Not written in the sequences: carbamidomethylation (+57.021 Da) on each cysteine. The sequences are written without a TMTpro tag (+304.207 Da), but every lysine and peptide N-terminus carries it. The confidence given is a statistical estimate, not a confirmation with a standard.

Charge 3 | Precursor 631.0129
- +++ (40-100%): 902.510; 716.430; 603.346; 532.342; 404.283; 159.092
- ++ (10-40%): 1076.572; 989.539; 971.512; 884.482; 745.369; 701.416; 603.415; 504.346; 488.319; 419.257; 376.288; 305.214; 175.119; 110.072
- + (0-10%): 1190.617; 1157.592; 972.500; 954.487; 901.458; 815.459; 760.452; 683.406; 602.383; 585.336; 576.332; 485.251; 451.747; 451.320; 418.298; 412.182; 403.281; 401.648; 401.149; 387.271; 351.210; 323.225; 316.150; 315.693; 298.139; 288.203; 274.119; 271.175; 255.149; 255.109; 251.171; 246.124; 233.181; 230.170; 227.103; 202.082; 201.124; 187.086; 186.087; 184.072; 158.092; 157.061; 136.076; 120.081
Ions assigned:
* 158.092 = y1-17
* 159.092 = imm. W
* 175.119 = y1
* 184.072 = internal NS-18
* 186.087 = internal AN
* 201.124 = internal TV
* 202.082 = internal NS
* 227.103 = internal PE
* 246.124 = internal SW-28
* 271.175 = y2-17
* 274.119 = internal SW
* 288.203 = y2
* 298.139 = internal PEA
* 305.214 = tag ion
* 316.150 = internal DTV
* 376.288 = a1
* 387.271 = y3
* 404.283 = b1
* 412.182 = internal PEAN
* 488.319 = y4
* 585.336 = y5-18
* 602.383 = a3
* 603.346 = y5
* 683.406 = b4-18
* 701.416 = b4
* 716.430 = y6
* 815.459 = b5
* 884.482 = b6-18
* 902.510 = y7
* 971.512 = b7-18
* 972.500 = b7-17
* 1076.572 = y9
* 1157.592 = b8-18
* 1190.617 = y10
Match: VPEANSSWLDTVIR
Conf.: 99%
Runners-up: none close
Theoretical neutral mass: 1890.0172 Da
Error: -0.2 ppm
Explained intensity: 64%
Bond coverage: 10 of 13
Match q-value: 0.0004
Order not fixed by the main ion series: P2-A4

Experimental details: In terms of species, the sample is from Python bivittatus. Sample conditions: material: heart ventricle tissue; mixed: pooled feeding timepoints (TMT multiplex). Enzyme: trypsin. Mass spectrometer used: Q Exactive HF-X. Peaks come from MaxQuant's processed lists, in which most multiply charged fragments are given as 1+.